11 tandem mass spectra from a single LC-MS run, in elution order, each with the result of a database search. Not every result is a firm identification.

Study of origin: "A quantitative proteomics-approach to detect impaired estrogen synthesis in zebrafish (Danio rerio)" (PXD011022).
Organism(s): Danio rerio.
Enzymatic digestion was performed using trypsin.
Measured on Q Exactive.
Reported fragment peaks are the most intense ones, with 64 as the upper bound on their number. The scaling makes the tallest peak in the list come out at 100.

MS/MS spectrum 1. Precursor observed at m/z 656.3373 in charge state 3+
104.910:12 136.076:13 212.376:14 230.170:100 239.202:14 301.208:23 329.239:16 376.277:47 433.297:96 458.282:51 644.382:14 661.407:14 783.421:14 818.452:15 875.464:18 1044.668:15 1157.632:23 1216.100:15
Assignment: (+229.16)-VEVSSSGPGC(+57.02)DDLGK(+229.16) picked at isotope +2, 99%
Explained peaks: tag ion at 230.170; y(2) at 433.297; b(2) at 458.282; y(1) at 376.277; b(7) at 875.464; b(1) at 329.239; b(6) at 818.452; b(4) at 644.382; y(4) at 661.407

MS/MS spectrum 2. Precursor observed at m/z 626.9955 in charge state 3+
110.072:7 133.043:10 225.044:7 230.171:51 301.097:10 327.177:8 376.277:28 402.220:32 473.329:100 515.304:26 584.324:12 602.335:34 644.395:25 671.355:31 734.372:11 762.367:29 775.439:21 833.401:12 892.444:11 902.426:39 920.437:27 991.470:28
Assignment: (+229.16)-GDLSC(+57.02)ASAIMGNPK(+229.16), 99%
Explained peaks: y(2) at 473.329; tag ion at 230.171; b(7)-H2O at 902.426; b(4) at 602.335; b(2) at 402.220; b(5) at 762.367; b(8) at 991.470; y(1) at 376.277; b(7) at 920.437; b(3) at 515.304; y(4) at 644.395; y(5) at 775.439; b(4)-H2O at 584.324; b(6) at 833.401; a(7) at 892.444; a(5) at 734.372; imm(C(cam)) at 133.043

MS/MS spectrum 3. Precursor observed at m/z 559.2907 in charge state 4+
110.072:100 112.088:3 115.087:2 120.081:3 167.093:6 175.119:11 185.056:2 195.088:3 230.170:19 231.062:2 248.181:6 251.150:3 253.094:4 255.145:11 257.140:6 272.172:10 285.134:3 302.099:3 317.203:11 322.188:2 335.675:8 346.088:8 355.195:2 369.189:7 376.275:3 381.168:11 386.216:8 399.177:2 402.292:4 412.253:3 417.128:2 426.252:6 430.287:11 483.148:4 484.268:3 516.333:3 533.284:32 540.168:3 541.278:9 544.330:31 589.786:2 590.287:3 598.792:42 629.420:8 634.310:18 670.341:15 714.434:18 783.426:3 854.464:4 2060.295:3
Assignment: (+229.16)-SINIGHDDDAIALHFNPR, 99%
Explained peaks: imm(H) at 110.072; b(9)(2+) at 598.792; y(4) at 533.284; b(3) at 544.330; tag ion at 230.170; b(5) at 714.434; b(10)(2+) at 634.310; y(5) at 670.341; b(2) at 430.287; b(1) at 317.203; y(2)-NH3 at 255.145; y(1) at 175.119; y(2) at 272.172; b(8)(2+) at 541.278; y(5)(2+) at 335.675; y(3) at 386.216; internal DDD at 346.088; y(3)-NH3 at 369.189; internal HF-CO at 257.140; b(6)(2+) at 426.252; internal GH-CO at 167.093; a(2) at 402.292; y(7) at 854.464; internal HD at 253.094; internal HDDD at 483.148; internal HF at 285.134; b(9)-H2O(2+)+i at 590.287; imm(F) at 120.081; internal GH at 195.088; y(6) at 783.426; internal LH at 251.150; a(3) at 516.333; internal DDA at 302.099; imm(R-NH3) at 112.088; b(9)-H2O(2+) at 589.786; internal DDDA at 417.128; internal DD at 231.062; internal ALH at 322.188; internal HFN at 399.177

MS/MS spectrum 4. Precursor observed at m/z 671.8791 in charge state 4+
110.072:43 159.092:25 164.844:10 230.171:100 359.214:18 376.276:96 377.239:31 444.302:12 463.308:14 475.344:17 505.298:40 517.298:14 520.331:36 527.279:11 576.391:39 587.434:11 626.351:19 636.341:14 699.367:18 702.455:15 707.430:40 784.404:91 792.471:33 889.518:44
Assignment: (+229.16)-K(+229.16)DYLTGDNSDIIPTDTVK(+229.16) picked at isotope +2, 90%
Explained peaks: tag ion at 230.171; y(1) at 376.276; b(10)(2+) at 784.404; y(6) at 889.518; y(3) at 576.391; y(5) at 792.471; b(7)(2+) at 626.351; y(2) at 475.344; b(2) at 702.455; b(1) at 587.434

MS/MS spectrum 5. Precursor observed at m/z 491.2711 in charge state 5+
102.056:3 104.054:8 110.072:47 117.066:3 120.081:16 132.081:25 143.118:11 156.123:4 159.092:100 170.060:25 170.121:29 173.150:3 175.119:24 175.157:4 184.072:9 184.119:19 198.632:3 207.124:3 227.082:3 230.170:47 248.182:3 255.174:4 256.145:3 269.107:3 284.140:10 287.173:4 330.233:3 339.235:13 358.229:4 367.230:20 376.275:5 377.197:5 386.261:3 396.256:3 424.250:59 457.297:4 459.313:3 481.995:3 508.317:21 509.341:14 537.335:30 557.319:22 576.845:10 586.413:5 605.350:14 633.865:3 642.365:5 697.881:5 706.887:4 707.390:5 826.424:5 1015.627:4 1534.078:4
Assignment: (+229.16)-HGLWGSGLEMHTK(+229.16)PWVR picked at isotope +3, 99%
Explained peaks: imm(W) at 159.092; b(2) at 424.250; tag ion at 230.170; imm(H) at 110.072; b(3) at 537.335; y(1) at 175.119; y(4) at 557.319; y(6)(2+) at 508.317; b(1) at 367.230; b(1)(2+) at 184.119; a(3) at 509.341; a(1) at 339.235; y(7)(2+) at 576.845; internal PW at 284.140; imm(M) at 104.054; y(8)(2+) at 642.365; y(9)(2+)+i at 707.390; y(9)-H2O(2+) at 697.881; y(9)(2+) at 706.887; y(6) at 1015.627; internal TK(+229.16) at 459.313; a(2) at 396.256; internal MH at 269.107; imm(E) at 102.056; internal PW-CO at 256.145

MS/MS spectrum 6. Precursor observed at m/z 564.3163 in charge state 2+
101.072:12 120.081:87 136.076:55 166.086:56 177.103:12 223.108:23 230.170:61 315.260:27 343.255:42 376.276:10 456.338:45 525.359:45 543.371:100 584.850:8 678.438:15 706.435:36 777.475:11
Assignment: (+229.16)-IISYAQGF, 99%
Explained peaks: b(3) at 543.371; imm(F) at 120.081; tag ion at 230.170; y(1) at 166.086; imm(Y) at 136.076; b(3)-H2O at 525.359; b(2) at 456.338; b(1) at 343.255; b(4) at 706.435; a(1) at 315.260; y(2) at 223.108; a(4) at 678.438; imm(Q) at 101.072; b(5) at 777.475

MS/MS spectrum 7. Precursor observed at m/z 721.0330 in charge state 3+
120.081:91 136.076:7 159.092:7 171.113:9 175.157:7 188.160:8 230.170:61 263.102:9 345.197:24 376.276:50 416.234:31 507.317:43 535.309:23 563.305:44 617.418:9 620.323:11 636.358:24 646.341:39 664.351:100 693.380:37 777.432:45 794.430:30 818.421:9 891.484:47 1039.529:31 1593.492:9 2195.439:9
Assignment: (+229.16)-DAFTLFDETPTGEMK(+229.16) picked at isotope +1, 99%
Explained peaks: b(4) at 664.351; imm(F) at 120.081; tag ion at 230.170; y(1) at 376.276; y(6) at 891.484; b(5) at 777.432; b(3) at 563.305; y(2) at 507.317; b(4)-H2O at 646.341; y(4) at 693.380; b(7) at 1039.529; b(2) at 416.234; y(5) at 794.430; y(3) at 636.358; b(1) at 345.197; a(3) at 535.309; internal FD at 263.102

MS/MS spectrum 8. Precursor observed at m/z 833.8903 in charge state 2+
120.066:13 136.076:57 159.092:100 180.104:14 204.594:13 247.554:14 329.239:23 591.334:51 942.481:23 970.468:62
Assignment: (+229.16)-VFDYSEYWEVT, 75% or another sequence or form, 25%
Explained peaks: imm(W) at 159.092; b(6) at 970.468; imm(Y) at 136.076; b(3) at 591.334; a(6) at 942.481; b(1) at 329.239; y(1) at 120.066

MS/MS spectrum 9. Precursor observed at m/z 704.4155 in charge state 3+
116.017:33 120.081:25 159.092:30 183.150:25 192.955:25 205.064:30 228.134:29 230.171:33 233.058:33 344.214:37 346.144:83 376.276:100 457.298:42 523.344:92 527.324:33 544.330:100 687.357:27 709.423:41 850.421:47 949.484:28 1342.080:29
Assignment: (+229.16)-NLSPPLNLNPIWFK(+229.16), 90%
Explained peaks: b(3) at 544.330; y(1) at 376.276; y(2) at 523.344; b(2) at 457.298; y(3) at 709.423; b(1) at 344.214; tag ion at 230.171; imm(W) at 159.092; internal LN at 228.134; imm(F) at 120.081

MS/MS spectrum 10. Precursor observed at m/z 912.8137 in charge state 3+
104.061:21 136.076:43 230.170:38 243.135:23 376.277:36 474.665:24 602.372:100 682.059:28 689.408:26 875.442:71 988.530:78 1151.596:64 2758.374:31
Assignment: (+229.16)-ISSDGWLYLEQPLEWSPEK(+229.16) picked at isotope +1, 90%
Explained peaks: y(3) at 602.372; b(7) at 988.530; b(6) at 875.442; b(8) at 1151.596; imm(Y) at 136.076; tag ion at 230.170; y(1) at 376.277; y(4) at 689.408; internal LE at 243.135

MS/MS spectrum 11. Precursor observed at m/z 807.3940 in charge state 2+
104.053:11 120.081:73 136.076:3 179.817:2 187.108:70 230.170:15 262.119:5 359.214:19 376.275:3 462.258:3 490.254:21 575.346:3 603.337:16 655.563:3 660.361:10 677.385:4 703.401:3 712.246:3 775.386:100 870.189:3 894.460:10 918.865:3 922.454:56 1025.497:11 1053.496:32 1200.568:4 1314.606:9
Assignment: (+229.16)-EMLGDFMFNIPA, 99%
Explained peaks: b(5) at 775.386; imm(F) at 120.081; y(2) at 187.108; b(6) at 922.454; b(7) at 1053.496; b(2) at 490.254; b(1) at 359.214; b(3) at 603.337; tag ion at 230.170; imm(M) at 104.053; a(7) at 1025.497; b(4) at 660.361; a(6) at 894.460; b(9) at 1314.606; internal FN at 262.119; b(8) at 1200.568; a(3) at 575.346; a(2) at 462.258